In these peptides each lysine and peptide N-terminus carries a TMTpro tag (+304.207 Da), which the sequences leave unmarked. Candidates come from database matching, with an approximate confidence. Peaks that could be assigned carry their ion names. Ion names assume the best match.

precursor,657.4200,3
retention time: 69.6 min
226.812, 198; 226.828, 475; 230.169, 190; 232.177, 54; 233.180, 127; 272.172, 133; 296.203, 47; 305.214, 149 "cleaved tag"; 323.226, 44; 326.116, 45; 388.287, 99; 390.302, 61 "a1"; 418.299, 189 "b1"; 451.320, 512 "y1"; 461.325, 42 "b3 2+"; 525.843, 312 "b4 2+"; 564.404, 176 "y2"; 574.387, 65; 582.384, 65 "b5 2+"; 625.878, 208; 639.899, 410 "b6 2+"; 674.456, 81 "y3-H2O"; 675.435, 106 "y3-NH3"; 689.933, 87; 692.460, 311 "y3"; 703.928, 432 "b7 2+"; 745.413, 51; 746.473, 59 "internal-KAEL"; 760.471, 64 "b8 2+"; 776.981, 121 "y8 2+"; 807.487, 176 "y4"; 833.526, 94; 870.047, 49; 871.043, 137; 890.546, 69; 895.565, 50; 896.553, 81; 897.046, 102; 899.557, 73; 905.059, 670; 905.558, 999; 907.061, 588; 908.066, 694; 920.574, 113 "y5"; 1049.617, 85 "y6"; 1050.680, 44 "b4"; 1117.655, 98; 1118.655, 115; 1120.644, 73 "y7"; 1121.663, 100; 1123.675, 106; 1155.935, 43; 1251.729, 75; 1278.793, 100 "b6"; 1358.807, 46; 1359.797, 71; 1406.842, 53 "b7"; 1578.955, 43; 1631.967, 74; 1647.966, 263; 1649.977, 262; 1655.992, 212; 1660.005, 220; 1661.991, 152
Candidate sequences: {"LKAELDQIK": 0.99}
Chemical formula: C71[13C]21H159N15[15N]6O24; Precursor error: -0.6 ppm; Bond coverage: 8 of 8; Measured neutral mass: 1969.238 Da; Order taken from the database: none

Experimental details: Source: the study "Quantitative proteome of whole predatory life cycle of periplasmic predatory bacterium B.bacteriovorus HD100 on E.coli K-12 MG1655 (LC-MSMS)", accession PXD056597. The sample was obtained from Bdellovibrio bacteriovorus HD100. Sample conditions: strain: HD100 and K-12 MG1655; material: cell pellet; genotype: wild type; medium: Ca/HEPES buffer. enzyme=trypsin. The data come from Orbitrap Fusion Lumos.